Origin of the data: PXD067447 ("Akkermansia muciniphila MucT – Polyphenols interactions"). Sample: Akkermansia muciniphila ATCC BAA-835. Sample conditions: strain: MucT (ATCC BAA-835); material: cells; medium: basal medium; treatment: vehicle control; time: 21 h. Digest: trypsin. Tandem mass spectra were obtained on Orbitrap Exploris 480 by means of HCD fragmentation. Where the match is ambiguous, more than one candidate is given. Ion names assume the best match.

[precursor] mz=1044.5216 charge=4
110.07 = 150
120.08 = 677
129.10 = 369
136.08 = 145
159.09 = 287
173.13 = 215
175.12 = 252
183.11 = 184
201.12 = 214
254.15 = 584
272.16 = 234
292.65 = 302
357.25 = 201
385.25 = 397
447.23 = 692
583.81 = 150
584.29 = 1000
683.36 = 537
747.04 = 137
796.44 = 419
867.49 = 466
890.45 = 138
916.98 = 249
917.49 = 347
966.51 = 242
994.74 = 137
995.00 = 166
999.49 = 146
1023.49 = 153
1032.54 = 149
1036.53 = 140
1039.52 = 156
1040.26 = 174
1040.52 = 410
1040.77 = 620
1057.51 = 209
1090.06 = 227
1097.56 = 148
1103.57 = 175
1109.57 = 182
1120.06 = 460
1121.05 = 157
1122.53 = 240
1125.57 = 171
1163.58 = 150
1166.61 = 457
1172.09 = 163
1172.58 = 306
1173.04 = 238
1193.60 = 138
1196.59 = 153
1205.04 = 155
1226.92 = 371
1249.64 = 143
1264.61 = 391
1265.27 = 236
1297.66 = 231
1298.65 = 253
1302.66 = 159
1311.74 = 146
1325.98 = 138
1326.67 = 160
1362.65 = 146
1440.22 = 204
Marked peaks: immonium H (110.07); immonium F (120.08); a2 (173.13); y1 (175.12); b2-H2O (183.11); b2 (201.12); b3-H2O (254.15); b3 (272.16); y5++ (292.65); a4 (357.25); b4 (385.25); y4 (447.23); y11++ (583.81); y5 (584.29); y6 (683.36); y7 (796.44); y8 (867.49); y16++ (890.45); b16++ (916.98); b16++ isotope (917.49); b17++ (966.51); y18++ (999.49); prec-NH3++++ (1040.26); y10 (1109.57); y20++ (1122.53); y11 (1166.61); y23++ (1264.61); y12 (1297.66)
Suggested sequence: VTALIDQFNKMKEEGKVMDAFTFSFMGNQALVHGSQR 90%
PTMs: none | Formula: C184H288N50O55S3 | Matched intensity: 55% | Bonds covered: 17 of 36 | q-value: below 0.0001 | Protein's organism: Akkermansia muciniphila | Measured neutral mass: 4174.057 Da | Residues the ladder does not order: V1-T2, I5-E14, G15-K16, M18-D19, A20-F21, T22-F25, N28-Q29, G34-Q36